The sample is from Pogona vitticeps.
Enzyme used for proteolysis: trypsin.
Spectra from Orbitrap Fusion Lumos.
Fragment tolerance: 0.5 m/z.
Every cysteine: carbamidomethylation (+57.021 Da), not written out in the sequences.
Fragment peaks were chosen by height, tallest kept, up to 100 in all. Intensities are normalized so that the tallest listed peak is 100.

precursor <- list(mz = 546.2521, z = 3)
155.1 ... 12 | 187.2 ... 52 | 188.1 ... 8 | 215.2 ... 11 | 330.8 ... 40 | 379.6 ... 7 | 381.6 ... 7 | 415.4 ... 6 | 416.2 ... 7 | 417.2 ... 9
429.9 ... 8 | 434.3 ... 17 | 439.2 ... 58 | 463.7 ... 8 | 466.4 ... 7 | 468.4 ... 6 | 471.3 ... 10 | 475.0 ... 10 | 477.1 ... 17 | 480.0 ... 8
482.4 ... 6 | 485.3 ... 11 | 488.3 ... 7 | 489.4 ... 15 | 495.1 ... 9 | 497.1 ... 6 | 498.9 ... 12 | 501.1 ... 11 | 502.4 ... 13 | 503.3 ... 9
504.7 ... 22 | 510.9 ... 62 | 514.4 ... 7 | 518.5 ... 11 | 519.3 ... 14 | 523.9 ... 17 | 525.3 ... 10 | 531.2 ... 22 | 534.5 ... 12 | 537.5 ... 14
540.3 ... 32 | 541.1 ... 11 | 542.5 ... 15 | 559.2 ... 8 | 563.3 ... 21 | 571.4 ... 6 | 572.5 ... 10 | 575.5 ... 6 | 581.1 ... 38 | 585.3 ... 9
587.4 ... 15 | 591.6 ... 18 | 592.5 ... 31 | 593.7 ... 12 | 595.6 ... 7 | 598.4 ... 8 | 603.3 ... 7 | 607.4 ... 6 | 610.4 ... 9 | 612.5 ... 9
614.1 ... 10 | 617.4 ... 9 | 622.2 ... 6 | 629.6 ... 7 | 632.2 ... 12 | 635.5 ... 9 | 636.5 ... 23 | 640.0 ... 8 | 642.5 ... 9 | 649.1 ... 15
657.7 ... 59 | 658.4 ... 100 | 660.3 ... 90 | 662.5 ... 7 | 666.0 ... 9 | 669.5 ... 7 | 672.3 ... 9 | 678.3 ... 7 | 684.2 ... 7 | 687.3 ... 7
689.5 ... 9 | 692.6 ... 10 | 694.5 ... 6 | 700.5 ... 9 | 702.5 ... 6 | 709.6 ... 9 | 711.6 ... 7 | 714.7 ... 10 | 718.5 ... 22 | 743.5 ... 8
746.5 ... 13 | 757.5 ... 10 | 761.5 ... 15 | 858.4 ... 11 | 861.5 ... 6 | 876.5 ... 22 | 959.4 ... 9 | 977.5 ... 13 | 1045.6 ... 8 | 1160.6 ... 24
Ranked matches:
- GKGMQTGTDTPEMQR: 99%
Calculated mass: 1635.7345 Da
Mass error: -0.0 ppm
Share of listed intensity explained: 23%
Backbone bonds with an ion: 5 of 14
Protein match: Nebulette isoform X1 (NEBL, A0A6J0UBW4)
Taxon: Pogona vitticeps
Observed mass: 1635.734 Da
Fragment assignments: 434.3 [y3], 563.3 [y4], 502.4 [b5], 603.3 [b6], 330.8 [b7++], 416.2 [y3-H2O], 417.2 [y3-NH3], 485.3 [b5-NH3], 585.3 [b6-H2O], 215.2 [a3], 489.4 [y8++ or b10++], 660.3 [y5 or b7], 761.5 [y6 or b8], 858.4 [b9-H2O or y7-H2O], 876.5 [y7 or b9], 959.4 [b10-H2O or y8-H2O], 977.5 [y8 or b10], 540.3 [precursor-H2O+++]